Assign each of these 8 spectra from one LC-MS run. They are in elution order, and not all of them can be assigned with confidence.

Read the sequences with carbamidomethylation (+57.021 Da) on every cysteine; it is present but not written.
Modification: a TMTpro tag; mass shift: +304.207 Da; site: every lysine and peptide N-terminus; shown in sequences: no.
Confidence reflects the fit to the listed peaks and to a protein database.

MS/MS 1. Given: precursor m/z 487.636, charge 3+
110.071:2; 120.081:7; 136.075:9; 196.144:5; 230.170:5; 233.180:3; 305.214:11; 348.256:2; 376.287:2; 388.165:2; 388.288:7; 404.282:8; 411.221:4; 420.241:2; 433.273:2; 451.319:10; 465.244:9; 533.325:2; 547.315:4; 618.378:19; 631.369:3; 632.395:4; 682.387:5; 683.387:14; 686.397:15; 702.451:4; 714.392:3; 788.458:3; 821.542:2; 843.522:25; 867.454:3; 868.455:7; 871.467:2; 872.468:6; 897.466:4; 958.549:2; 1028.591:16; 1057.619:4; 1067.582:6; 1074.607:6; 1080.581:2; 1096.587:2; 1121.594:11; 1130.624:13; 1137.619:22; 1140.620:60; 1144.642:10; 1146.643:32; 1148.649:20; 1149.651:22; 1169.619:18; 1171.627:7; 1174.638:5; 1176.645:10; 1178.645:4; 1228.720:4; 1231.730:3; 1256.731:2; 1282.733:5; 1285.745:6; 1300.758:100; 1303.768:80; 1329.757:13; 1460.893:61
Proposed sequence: no peptide assigned

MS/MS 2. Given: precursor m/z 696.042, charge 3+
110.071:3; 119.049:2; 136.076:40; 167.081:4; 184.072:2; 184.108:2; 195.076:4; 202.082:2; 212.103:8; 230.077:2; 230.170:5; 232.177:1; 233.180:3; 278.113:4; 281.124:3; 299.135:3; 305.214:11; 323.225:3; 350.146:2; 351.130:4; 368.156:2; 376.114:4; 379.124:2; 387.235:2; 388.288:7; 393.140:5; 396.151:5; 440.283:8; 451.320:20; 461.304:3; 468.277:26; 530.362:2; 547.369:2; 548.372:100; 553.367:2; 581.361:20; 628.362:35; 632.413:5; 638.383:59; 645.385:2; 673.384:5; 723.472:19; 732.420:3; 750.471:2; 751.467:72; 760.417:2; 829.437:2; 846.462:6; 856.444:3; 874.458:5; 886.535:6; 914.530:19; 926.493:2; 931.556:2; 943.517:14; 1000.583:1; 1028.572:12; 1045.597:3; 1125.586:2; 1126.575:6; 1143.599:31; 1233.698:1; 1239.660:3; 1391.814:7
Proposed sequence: YLGLYNDPNSN(-nh3)PK (fair, 75%); something unlisted (speculative, 25%)
Fragment matches:
110.071:3 "?"; 119.049:2 "?"; 136.076:40 "Imm-Y"; 167.081:4 "internal N(-nh3)P-CO"; 184.072:2 "internal NS-H2O"; 184.108:2 "internal PN-CO"; 195.076:4 "internal N(-nh3)P"; 202.082:2 "internal NS"; 212.103:8 "internal PN"; 230.077:2 "internal ND"; 230.170:5 "?"; 232.177:1 "?"; 233.180:3 "?"; 278.113:4 "internal YN"; 281.124:3 "internal PNS-H2O"; 299.135:3 "internal PNS"; 305.214:11 "intact tag"; 323.225:3 "?"; 350.146:2 "?"; 351.130:4 "?"; 368.156:2 "?"; 376.114:4 "?"; 379.124:2 "?"; 387.235:2 "?"; 388.288:7 "?"; 393.140:5 "internal YND"; 396.151:5 "internal PNSN(-nh3)"; 440.283:8 "a1"; 451.320:20 "y1"; 461.304:3 "?"; 468.277:26 "b1"; 530.362:2 "y2-H2O"; 547.369:2 "?"; 548.372:100 "y2"; 553.367:2 "a2"; 581.361:20 "b2"; 628.362:35 "y3-NH3"; 632.413:5 "?"; 638.383:59 "b3"; 645.385:2 "y3"; 673.384:5 "?"; 723.472:19 "a4"; 732.420:3 "y4"; 750.471:2 "?"; 751.467:72 "b4"; 760.417:2 "?"; 829.437:2 "y5-NH3"; 846.462:6 "y5"; 856.444:3 "?"; 874.458:5 "?"; 886.535:6 "a5"; 914.530:19 "b5"; 926.493:2 "y6-NH3"; 931.556:2 "?"; 943.517:14 "y6"; 1000.583:1 "a6"; 1028.572:12 "b6"; 1045.597:3 "?"; 1125.586:2 "b7-H2O"; 1126.575:6 "b7-NH3"; 1143.599:31 "b7"; 1233.698:1 "?"; 1239.660:3 "?"; 1391.814:7 "?"

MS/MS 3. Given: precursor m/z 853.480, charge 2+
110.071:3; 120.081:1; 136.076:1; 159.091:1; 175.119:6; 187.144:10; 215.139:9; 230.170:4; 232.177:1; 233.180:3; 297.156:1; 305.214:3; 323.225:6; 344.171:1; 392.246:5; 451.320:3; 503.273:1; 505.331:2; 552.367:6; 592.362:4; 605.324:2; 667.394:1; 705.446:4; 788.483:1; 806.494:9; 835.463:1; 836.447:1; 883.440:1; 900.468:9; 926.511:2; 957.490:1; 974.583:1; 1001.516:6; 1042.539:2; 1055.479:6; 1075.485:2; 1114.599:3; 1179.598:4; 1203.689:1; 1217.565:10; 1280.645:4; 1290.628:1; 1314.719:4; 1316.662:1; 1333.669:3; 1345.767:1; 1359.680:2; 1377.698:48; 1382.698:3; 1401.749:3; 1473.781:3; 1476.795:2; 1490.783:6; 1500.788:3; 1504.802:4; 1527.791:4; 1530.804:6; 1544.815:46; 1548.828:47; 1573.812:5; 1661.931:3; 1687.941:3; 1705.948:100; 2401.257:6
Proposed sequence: SLSITPAQTAAWR (good, 90%)
Fragment matches:
110.071:3 "?"; 120.081:1 "?"; 136.076:1 "?"; 159.091:1 "Imm-W"; 175.119:6 "y1"; 187.144:10 "?"; 215.139:9 "?"; 230.170:4 "?"; 232.177:1 "?"; 233.180:3 "?"; 297.156:1 "?"; 305.214:3 "intact tag"; 323.225:6 "?"; 344.171:1 "y2-NH3"; 392.246:5 "b1"; 451.320:3 "?"; 503.273:1 "y4"; 505.331:2 "b2"; 552.367:6 "?"; 592.362:4 "b3"; 605.324:2 "?"; 667.394:1 "?"; 705.446:4 "b4"; 788.483:1 "b5-H2O"; 806.494:9 "b5"; 835.463:1 "?"; 836.447:1 "?"; 883.440:1 "y8-NH3"; 900.468:9 "y8"; 926.511:2 "?"; 957.490:1 "?"; 974.583:1 "b7"; 1001.516:6 "y9"; 1042.539:2 "?"; 1055.479:6 "?"; 1075.485:2 "?"; 1114.599:3 "y10"; 1179.598:4 "?"; 1203.689:1 "b9"; 1217.565:10 "?"; 1280.645:4 "?"; 1290.628:1 "?"; 1314.719:4 "y12"; 1316.662:1 "?"; 1333.669:3 "?"; 1345.767:1 "b11"; 1359.680:2 "?"; 1377.698:48 "?"; 1382.698:3 "?"; 1401.749:3 "?"; 1473.781:3 "?"; 1476.795:2 "?"; 1490.783:6 "?"; 1500.788:3 "?"; 1504.802:4 "?"; 1527.791:4 "?"; 1530.804:6 "?"; 1544.815:46 "?"; 1548.828:47 "?"; 1573.812:5 "?"; 1661.931:3 "?"; 1687.941:3 "?"; 1705.948:100 "precursor"; 2401.257:6 "?"

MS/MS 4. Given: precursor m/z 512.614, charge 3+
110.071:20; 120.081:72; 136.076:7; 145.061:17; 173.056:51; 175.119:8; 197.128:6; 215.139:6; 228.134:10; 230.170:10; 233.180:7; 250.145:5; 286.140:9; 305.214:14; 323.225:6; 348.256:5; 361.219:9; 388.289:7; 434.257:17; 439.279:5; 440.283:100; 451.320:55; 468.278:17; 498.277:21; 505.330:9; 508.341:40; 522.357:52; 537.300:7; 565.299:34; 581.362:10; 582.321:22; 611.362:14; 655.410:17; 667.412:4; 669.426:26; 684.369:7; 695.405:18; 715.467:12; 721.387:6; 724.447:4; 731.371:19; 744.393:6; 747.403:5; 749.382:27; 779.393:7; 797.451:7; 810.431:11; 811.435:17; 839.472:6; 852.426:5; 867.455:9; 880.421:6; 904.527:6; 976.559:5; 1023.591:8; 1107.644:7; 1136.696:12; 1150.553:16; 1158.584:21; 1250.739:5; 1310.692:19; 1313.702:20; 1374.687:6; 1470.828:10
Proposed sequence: EMPSMFGK isolated at M+1 (firm, 99%)
Fragment matches:
110.071:20 "?"; 120.081:72 "Imm-F"; 136.076:7 "?"; 145.061:17 "?"; 173.056:51 "?"; 175.119:8 "?"; 197.128:6 "?"; 215.139:6 "?"; 228.134:10 "?"; 230.170:10 "?"; 233.180:7 "?"; 250.145:5 "?"; 286.140:9 "?"; 305.214:14 "intact tag"; 323.225:6 "?"; 348.256:5 "?"; 361.219:9 "?"; 388.289:7 "?"; 434.257:17 "b1"; 439.279:5 "?"; 440.283:100 "?"; 451.320:55 "y1"; 468.278:17 "?"; 498.277:21 "?"; 505.330:9 "?"; 508.341:40 "y2"; 522.357:52 "?"; 537.300:7 "a2"; 565.299:34 "b2"; 581.362:10 "?"; 582.321:22 "?"; 611.362:14 "?"; 655.410:17 "y3"; 667.412:4 "?"; 669.426:26 "?"; 684.369:7 "?"; 695.405:18 "?"; 715.467:12 "?"; 721.387:6 "a4"; 724.447:4 "?"; 731.371:19 "b4-H2O"; 744.393:6 "?"; 747.403:5 "?"; 749.382:27 "b4"; 779.393:7 "?"; 797.451:7 "?"; 810.431:11 "?"; 811.435:17 "?"; 839.472:6 "?"; 852.426:5 "a5"; 867.455:9 "?"; 880.421:6 "b5"; 904.527:6 "?"; 976.559:5 "?"; 1023.591:8 "?"; 1107.644:7 "?"; 1136.696:12 "?"; 1150.553:16 "?"; 1158.584:21 "?"; 1250.739:5 "?"; 1310.692:19 "?"; 1313.702:20 "?"; 1374.687:6 "?"; 1470.828:10 "?"

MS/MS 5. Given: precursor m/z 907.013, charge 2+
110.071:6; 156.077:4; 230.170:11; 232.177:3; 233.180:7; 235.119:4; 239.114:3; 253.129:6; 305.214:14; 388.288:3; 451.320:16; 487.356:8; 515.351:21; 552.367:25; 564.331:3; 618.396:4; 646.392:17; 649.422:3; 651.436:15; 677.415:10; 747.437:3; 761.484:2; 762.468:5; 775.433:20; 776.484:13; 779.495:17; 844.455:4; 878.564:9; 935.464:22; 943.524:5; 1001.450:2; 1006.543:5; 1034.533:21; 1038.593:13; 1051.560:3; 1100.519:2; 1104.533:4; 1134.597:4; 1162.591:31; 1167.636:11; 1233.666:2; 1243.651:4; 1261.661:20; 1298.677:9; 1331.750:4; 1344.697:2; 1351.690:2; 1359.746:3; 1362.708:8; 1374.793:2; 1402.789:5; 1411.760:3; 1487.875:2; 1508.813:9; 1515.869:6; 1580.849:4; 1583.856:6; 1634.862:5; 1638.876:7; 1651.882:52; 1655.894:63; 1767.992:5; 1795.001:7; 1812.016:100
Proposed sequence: PLMECVQVTK (firm, 99%)
Fragment matches:
110.071:6 "?"; 156.077:4 "?"; 230.170:11 "?"; 232.177:3 "?"; 233.180:7 "?"; 235.119:4 "?"; 239.114:3 "?"; 253.129:6 "?"; 305.214:14 "intact tag"; 388.288:3 "?"; 451.320:16 "y1"; 487.356:8 "a2"; 515.351:21 "b2"; 552.367:25 "y2"; 564.331:3 "?"; 618.396:4 "a3"; 646.392:17 "b3"; 649.422:3 "?"; 651.436:15 "y3"; 677.415:10 "?"; 747.437:3 "a4"; 761.484:2 "y4-H2O"; 762.468:5 "y4-NH3"; 775.433:20 "b4"; 776.484:13 "?"; 779.495:17 "y4"; 844.455:4 "?"; 878.564:9 "y5"; 935.464:22 "b5"; 943.524:5 "?"; 1001.450:2 "?"; 1006.543:5 "a6"; 1034.533:21 "b6"; 1038.593:13 "y6"; 1051.560:3 "?"; 1100.519:2 "?"; 1104.533:4 "?"; 1134.597:4 "a7"; 1162.591:31 "b7"; 1167.636:11 "y7"; 1233.666:2 "a8"; 1243.651:4 "b8-H2O"; 1261.661:20 "b8"; 1298.677:9 "y8"; 1331.750:4 "?"; 1344.697:2 "b9-H2O"; 1351.690:2 "?"; 1359.746:3 "?"; 1362.708:8 "b9"; 1374.793:2 "?"; 1402.789:5 "?"; 1411.760:3 "y9"; 1487.875:2 "?"; 1508.813:9 "?"; 1515.869:6 "?"; 1580.849:4 "?"; 1583.856:6 "?"; 1634.862:5 "?"; 1638.876:7 "?"; 1651.882:52 "?"; 1655.894:63 "?"; 1767.992:5 "?"; 1795.001:7 "?"; 1812.016:100 "?"

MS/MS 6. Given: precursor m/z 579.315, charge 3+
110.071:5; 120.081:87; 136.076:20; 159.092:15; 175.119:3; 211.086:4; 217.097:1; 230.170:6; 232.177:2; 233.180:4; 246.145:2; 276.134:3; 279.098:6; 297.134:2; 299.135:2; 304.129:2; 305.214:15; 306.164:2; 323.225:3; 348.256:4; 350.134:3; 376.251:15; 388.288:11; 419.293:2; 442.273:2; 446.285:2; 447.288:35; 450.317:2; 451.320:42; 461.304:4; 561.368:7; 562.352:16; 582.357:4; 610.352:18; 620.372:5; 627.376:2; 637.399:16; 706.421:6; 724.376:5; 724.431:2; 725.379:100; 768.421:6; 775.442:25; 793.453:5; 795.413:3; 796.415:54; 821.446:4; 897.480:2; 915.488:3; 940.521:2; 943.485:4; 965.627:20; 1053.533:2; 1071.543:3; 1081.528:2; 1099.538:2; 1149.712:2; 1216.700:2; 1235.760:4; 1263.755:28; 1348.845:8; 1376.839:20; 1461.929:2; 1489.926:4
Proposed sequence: AAYDAFS(-h2o)SWK (fair, 65%); AAYDAFSS(-h2o)WK (speculative, 25%)
Localization is not certain.
Fragment matches (first sequence):
110.071:5 "?"; 120.081:87 "Imm-F"; 136.076:20 "Imm-Y"; 159.092:15 "Imm-W"; 175.119:3 "?"; 211.086:4 "?"; 217.097:1 "internal FS(-h2o)"; 230.170:6 "?"; 232.177:2 "?"; 233.180:4 "?"; 246.145:2 "?"; 276.134:3 "?"; 279.098:6 "internal YD"; 297.134:2 "?"; 299.135:2 "?"; 304.129:2 "internal FS(-h2o)S"; 305.214:15 "intact tag"; 306.164:2 "?"; 323.225:3 "?"; 348.256:4 "a1"; 350.134:3 "internal AYD"; 376.251:15 "b1"; 388.288:11 "?"; 419.293:2 "a2"; 442.273:2 "?"; 446.285:2 "?"; 447.288:35 "b2"; 450.317:2 "?"; 451.320:42 "y1"; 461.304:4 "?"; 561.368:7 "?"; 562.352:16 "?"; 582.357:4 "a3"; 610.352:18 "b3"; 620.372:5 "y2-NH3"; 627.376:2 "?"; 637.399:16 "y2"; 706.421:6 "y3-H2O"; 724.376:5 "?"; 724.431:2 "y3"; 725.379:100 "b4"; 768.421:6 "a5"; 775.442:25 "y4-H2O"; 793.453:5 "y4"; 795.413:3 "?"; 796.415:54 "b5"; 821.446:4 "?"; 897.480:2 "?"; 915.488:3 "a6"; 940.521:2 "y5"; 943.485:4 "b6"; 965.627:20 "?"; 1053.533:2 "?"; 1071.543:3 "a8"; 1081.528:2 "b8-H2O"; 1099.538:2 "b8"; 1149.712:2 "?"; 1216.700:2 "?"; 1235.760:4 "?"; 1263.755:28 "?"; 1348.845:8 "?"; 1376.839:20 "?"; 1461.929:2 "?"; 1489.926:4 "?"

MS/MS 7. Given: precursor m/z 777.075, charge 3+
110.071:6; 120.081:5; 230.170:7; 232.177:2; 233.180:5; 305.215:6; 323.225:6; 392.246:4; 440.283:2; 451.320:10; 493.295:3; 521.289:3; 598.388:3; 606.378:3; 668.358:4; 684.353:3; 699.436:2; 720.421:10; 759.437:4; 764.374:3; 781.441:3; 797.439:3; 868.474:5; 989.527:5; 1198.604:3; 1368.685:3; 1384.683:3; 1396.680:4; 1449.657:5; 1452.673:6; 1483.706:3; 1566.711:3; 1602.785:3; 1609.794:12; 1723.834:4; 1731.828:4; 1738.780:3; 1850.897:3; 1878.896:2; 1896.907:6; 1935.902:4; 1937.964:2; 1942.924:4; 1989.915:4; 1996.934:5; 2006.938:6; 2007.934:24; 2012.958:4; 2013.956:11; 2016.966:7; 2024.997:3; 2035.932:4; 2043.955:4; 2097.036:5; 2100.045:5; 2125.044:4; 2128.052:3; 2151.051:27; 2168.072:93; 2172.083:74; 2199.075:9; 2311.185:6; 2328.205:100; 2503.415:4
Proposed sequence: STLNPQWNESFTFK with a sodium ion in place of a proton (+21.982 Da) (unlocalised) (tentative, 40%); something unlisted (tentative, 60%)
Fragment matches:
110.071:6 "?"; 120.081:5 "Imm-F"; 230.170:7 "?"; 232.177:2 "?"; 233.180:5 "?"; 305.215:6 "intact tag"; 323.225:6 "?"; 392.246:4 "b1"; 440.283:2 "?"; 451.320:10 "y1"; 493.295:3 "b2"; 521.289:3 "?"; 598.388:3 "y2"; 606.378:3 "b3"; 668.358:4 "?"; 684.353:3 "?"; 699.436:2 "y3"; 720.421:10 "b4"; 759.437:4 "?"; 764.374:3 "?"; 781.441:3 "?"; 797.439:3 "?"; 868.474:5 "?"; 989.527:5 "?"; 1198.604:3 "y7"; 1368.685:3 "a9"; 1384.683:3 "y8"; 1396.680:4 "b9"; 1449.657:5 "?"; 1452.673:6 "?"; 1483.706:3 "b10"; 1566.711:3 "?"; 1602.785:3 "?"; 1609.794:12 "y10"; 1723.834:4 "y11"; 1731.828:4 "b12"; 1738.780:3 "?"; 1850.897:3 "a13"; 1878.896:2 "b13"; 1896.907:6 "?"; 1935.902:4 "?"; 1937.964:2 "y13"; 1942.924:4 "?"; 1989.915:4 "?"; 1996.934:5 "?"; 2006.938:6 "?"; 2007.934:24 "?"; 2012.958:4 "?"; 2013.956:11 "?"; 2016.966:7 "?"; 2024.997:3 "?"; 2035.932:4 "?"; 2043.955:4 "?"; 2097.036:5 "?"; 2100.045:5 "?"; 2125.044:4 "?"; 2128.052:3 "?"; 2151.051:27 "?"; 2168.072:93 "?"; 2172.083:74 "?"; 2199.075:9 "?"; 2311.185:6 "?"; 2328.205:100 "?"; 2503.415:4 "?"

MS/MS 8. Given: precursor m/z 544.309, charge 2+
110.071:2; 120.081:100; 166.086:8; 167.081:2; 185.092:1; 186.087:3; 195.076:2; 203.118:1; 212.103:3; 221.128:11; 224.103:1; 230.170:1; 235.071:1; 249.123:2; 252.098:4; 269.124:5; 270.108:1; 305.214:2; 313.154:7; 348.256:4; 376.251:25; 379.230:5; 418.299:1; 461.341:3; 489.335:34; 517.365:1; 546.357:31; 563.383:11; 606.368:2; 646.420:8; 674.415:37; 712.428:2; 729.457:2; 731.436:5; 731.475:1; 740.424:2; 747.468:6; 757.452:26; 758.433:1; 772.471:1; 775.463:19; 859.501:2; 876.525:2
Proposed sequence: ALGQTFF (firm, 99%)
Fragment matches:
110.071:2 "?"; 120.081:100 "Imm-F"; 166.086:8 "y1"; 167.081:2 "?"; 185.092:1 "?"; 186.087:3 "internal GQ"; 195.076:2 "?"; 203.118:1 "?"; 212.103:3 "?"; 221.128:11 "internal TF-CO"; 224.103:1 "?"; 230.170:1 "?"; 235.071:1 "?"; 249.123:2 "internal TF"; 252.098:4 "?"; 269.124:5 "?"; 270.108:1 "?"; 305.214:2 "intact tag"; 313.154:7 "y2"; 348.256:4 "a1"; 376.251:25 "b1"; 379.230:5 "?"; 418.299:1 "?"; 461.341:3 "a2"; 489.335:34 "b2"; 517.365:1 "?"; 546.357:31 "b3"; 563.383:11 "?"; 606.368:2 "?"; 646.420:8 "a4"; 674.415:37 "b4"; 712.428:2 "?"; 729.457:2 "?"; 731.436:5 "?"; 731.475:1 "?"; 740.424:2 "?"; 747.468:6 "a5"; 757.452:26 "b5-H2O"; 758.433:1 "b5-NH3"; 772.471:1 "?"; 775.463:19 "b5"; 859.501:2 "?"; 876.525:2 "?"

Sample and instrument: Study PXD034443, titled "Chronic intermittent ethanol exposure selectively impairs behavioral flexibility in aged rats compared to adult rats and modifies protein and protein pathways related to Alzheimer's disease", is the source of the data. The sample material stems from Rattus norvegicus. Conditions of this sample: material: hippocampus; time: aged (70 weeks old at start); tmt mix: ethanol gavage and water gavage rats; fraction: 11. The sample was digested using trypsin. The instrument used was Q Exactive HF.